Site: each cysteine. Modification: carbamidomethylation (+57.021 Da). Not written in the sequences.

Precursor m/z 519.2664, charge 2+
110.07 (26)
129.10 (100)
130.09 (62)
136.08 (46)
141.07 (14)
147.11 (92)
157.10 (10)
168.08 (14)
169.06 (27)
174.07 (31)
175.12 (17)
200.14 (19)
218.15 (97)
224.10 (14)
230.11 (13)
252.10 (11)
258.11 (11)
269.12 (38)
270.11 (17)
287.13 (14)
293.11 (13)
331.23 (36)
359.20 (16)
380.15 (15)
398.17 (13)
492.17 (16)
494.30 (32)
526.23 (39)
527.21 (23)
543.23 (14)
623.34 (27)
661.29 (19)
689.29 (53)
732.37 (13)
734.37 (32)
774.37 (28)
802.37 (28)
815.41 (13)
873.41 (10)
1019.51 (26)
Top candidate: QGTQEYLAK
Assignment confidence: high, 99%
Modifications: none
Molecular formula: C45H72N12O16
Bonds covered: 6 of 8
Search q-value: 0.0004
Observed mass: 1036.518 Da
Fragment assignments: y1-H2O at 129.10, y1-NH3 at 130.09, immonium Y at 136.08, y1 at 147.11, b2-H2O at 168.08, b2-NH3 at 169.06, y2-H2O at 200.14, y2 at 218.15, internal TQ at 230.11, internal QE at 258.11, b3-H2O at 269.12, b3-NH3 at 270.11, b3 at 287.13, internal EY at 293.11, y3 at 331.23, b4-NH3 at 398.17, y4 at 494.30, b5-H2O at 526.23, b5-NH3 at 527.21, y5 at 623.34, b6-H2O at 689.29, y6-NH3 at 734.37, b7-H2O at 802.37, b8-H2O at 873.41

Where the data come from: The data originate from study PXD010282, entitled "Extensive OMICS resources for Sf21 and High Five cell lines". Species listed for the study: Spodoptera frugiperda and Trichoplusia ni. Conditions of this sample: strain: Sf21; material: cells; extract: tryptic peptides, high pH reversed-phase prefractionated; method: MaxQuant Andromeda peak list, HCD FTMS. Enzyme used for proteolysis: trypsin. Multiply charged fragments may be listed at their singly charged m/z, since the data were charge-deconvoluted.